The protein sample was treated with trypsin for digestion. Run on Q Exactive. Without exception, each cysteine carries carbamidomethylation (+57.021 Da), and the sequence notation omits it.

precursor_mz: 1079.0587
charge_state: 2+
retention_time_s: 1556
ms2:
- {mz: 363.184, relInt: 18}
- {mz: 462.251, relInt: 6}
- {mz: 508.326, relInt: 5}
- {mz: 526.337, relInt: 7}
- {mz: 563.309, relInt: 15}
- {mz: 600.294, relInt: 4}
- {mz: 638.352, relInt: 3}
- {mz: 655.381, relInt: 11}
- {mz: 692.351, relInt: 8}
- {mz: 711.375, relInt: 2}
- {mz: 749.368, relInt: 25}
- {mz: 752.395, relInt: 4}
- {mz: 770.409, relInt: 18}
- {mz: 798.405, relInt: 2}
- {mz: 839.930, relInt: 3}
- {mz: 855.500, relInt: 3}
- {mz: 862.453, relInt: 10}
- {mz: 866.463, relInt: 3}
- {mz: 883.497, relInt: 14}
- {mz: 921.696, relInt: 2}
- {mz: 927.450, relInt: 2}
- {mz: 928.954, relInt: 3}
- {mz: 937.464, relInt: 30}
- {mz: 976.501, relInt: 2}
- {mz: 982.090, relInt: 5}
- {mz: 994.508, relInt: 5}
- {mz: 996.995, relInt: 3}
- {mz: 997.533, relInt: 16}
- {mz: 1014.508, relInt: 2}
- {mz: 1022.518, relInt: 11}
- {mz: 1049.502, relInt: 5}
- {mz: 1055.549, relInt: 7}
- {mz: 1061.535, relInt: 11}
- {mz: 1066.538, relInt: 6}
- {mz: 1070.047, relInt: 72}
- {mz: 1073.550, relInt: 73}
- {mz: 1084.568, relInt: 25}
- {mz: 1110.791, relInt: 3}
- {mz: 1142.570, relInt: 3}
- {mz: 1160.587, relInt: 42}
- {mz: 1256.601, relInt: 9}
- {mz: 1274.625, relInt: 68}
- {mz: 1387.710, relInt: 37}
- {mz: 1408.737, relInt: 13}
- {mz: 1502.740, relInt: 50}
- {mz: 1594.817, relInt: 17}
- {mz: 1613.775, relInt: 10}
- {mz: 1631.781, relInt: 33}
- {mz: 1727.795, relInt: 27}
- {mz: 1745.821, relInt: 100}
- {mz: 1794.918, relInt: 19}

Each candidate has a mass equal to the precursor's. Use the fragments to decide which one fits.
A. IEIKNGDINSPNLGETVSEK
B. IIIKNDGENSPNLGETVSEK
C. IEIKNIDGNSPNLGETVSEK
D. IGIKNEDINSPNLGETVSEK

Option D.

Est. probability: 0.99
What each peak is: y3 at 363.184; y4 at 462.251; b5-18 at 508.326; b5 at 526.337; y5 at 563.309; b6-17 at 638.352; b6 at 655.381; y6 at 692.351; y7 at 749.368; b7-18 at 752.395; b7 at 770.409; b16-17^2+ at 839.930; a8 at 855.500; y8 at 862.453; b8-17 at 866.463; b8 at 883.497; y17-17^2+ at 928.954; y17^2+ at 937.464; y9 at 976.501; b19-18^2+ at 996.995; b9 at 997.533; y19^2+ at 1022.518; y10-18 at 1055.549; precursor-18^2+ at 1070.047; y10 at 1073.550; b10 at 1084.568; y11-18 at 1142.570; y11 at 1160.587; y12-18 at 1256.601; y12 at 1274.625; y13 at 1387.710; b13 at 1408.737; y14 at 1502.740; b15 at 1594.817; y15-18 at 1613.775; y15 at 1631.781; y16-18 at 1727.795; y16 at 1745.821; b17 at 1794.918